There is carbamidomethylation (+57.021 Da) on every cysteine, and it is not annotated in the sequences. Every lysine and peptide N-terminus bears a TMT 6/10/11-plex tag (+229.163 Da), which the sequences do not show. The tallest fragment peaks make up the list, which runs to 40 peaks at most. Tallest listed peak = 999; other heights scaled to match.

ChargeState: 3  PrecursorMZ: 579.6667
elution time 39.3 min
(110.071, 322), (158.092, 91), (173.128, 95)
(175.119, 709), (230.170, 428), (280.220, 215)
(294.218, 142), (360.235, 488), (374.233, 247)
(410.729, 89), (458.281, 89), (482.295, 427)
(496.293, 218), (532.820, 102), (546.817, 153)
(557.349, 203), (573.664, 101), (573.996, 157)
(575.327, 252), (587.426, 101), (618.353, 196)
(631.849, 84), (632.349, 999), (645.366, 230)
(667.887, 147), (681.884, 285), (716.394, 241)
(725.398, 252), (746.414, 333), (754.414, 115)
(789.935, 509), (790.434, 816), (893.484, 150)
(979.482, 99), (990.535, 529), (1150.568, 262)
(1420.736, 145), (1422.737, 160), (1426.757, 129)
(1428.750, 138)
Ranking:
  KCPFTGNVSIR 99%
Modified residues: only the fixed ones | Chemical formula: C71[13C]8H131N19[15N]2O20S | Theoretical neutral mass: 1735.9809 Da | Matched intensity: 56% | Backbone bonds with an ion: 10 of 10 | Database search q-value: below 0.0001 | Order taken from the database: none
Ion assignments: 632.349 -> b7++; 175.119 -> y1; 990.535 -> y9; 230.170 -> intact tag; 746.414 -> y7; 681.884 -> b8++; 1150.568 -> y10; 725.398 -> b9++; 575.327 -> b6++; 374.233 -> b2++; 716.394 -> b9-H2O++; 645.366 -> y6; 496.293 -> b4++; 573.996 -> precursor-NH3+++; 546.817 -> b5++; 893.484 -> y8; 294.218 -> b1++; 587.426 -> b1; 573.664 -> precursor-H2O+++; 158.092 -> y1-NH3

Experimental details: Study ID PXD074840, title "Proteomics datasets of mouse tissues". The sample analysed here came from Mus musculus. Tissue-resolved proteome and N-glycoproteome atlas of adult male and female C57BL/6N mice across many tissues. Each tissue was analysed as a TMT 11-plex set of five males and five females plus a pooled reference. Sample conditions: strain: C57BL/6N; sex: male and female mixed in TMT set. Proteolytic enzyme: trypsin. Precursors were fragmented using HCD; instrument: Orbitrap Exploris 240.